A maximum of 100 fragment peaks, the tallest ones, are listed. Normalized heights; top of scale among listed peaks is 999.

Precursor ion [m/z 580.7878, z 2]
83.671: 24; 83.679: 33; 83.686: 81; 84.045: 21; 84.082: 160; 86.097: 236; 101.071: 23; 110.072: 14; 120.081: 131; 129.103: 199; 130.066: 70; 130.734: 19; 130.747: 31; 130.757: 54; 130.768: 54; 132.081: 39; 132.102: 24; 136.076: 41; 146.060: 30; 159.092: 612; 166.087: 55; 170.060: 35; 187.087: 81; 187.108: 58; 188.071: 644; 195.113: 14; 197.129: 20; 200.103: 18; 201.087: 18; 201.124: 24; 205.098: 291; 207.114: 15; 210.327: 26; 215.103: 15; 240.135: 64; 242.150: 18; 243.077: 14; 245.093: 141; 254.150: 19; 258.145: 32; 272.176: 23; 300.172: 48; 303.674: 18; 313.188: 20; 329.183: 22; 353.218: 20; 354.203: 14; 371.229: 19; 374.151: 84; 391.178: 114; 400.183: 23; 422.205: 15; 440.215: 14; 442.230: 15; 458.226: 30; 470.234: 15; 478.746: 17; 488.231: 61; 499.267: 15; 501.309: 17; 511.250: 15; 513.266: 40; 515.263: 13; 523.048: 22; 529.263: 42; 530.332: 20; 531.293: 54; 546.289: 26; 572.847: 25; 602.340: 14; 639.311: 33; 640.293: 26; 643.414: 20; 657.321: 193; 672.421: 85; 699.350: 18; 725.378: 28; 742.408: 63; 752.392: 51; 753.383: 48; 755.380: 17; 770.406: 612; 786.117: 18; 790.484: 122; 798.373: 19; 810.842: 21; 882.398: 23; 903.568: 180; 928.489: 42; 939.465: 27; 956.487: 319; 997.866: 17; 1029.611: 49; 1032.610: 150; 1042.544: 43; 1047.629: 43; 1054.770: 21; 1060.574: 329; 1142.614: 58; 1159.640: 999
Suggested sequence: KEAEAQLWW, 99%
Mods: none
Formula: C55H77N13O15
Calculated monoisotopic mass: 1159.5662 Da
Error: -4.4 ppm
Bond coverage: 7 of 8
Source protein: Cilia- and flagella-associated protein 298 (CFAP298, P57076)
Organism: Homo sapiens
Order taken from the database: K1-E2
Ions assigned:
ion	m/z
y1	205.098
y2	391.178
b2	258.145
b3	329.183
b4	458.226
b5	529.263
b6	657.321
b7	770.406
b8	956.487
b8++	478.746
y1-H2O	187.087
b2-H2O	240.135
b4-H2O	440.215
b5-H2O	511.250
b6-H2O	639.311
b6-NH3	640.293
b7-H2O	752.392
b7-NH3	753.383
b8-NH3	939.465
b8-NH3++	470.234
a7	742.408
a8	928.489
int(AQL)	313.188
int(AEAQ)	400.183
int(EAQL)	442.230
int(AQLW)	499.267
E-H2O immonium	84.045
K-NH3 immonium	84.082
L/I immonium	86.097
Q immonium	101.071
W immonium	159.092

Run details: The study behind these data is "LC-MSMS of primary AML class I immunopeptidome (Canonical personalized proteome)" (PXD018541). The origin of the sample is Homo sapiens. The study sought tumor-specific antigens for an anti-leukemia vaccine by deep profiling of MHC class I-presented peptides from primary acute myeloid leukemia samples of 19 patients. Immunopeptidomes were searched against personalized canonical proteomes derived from each patient's RNA sequencing. One patient sample was expanded as a xenograft tumor in immunodeficient mice. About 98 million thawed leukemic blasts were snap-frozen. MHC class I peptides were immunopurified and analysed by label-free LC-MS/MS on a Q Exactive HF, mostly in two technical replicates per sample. The sample: material: xenograft tumor from NSG mouse; clinical group: acute myeloid leukemia; extract: MHC class I peptides. The experiment did not involve protease digestion of the sample. Mass spectrometer: Q Exactive HF.